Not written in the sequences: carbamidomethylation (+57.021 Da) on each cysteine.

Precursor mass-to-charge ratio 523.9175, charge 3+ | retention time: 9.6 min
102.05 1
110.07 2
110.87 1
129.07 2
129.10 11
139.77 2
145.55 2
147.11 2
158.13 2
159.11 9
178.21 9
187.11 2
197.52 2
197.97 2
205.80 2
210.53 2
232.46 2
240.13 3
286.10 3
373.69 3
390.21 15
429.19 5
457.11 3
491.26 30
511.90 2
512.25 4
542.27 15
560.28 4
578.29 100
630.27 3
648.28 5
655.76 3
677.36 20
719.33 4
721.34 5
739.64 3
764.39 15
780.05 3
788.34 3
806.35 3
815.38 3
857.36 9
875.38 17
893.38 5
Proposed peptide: EKSTSDASSVSTSQR
Reliability: very high, 99%
Calculated monoisotopic mass: 1568.7278 Da; Error: +1.8 ppm; Bond coverage: 7 of 14; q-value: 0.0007; Precursor neutral mass: 1568.731 Da; Specificity: one end was not made by the enzyme
Labelled peaks:
102.05 → a1
159.11 → int SV-CO
187.11 → int SV
240.13 → b2-H2O
373.69 → y7-H2O^2
390.21 → y3
491.26 → y4
560.28 → y5-H2O
578.29 → y5
630.27 → b6-H2O
648.28 → b6
677.36 → y6
719.33 → b7
764.39 → y7
788.34 → b8-H2O
806.35 → b8
875.38 → b9-H2O
893.38 → b9

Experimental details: Sample conditions: run type: standard; material: synthetic tryptic peptide pool. Recorded with HCD fragmentation (instrument: Orbitrap Fusion ETD). Origin: chemical peptide synthesis.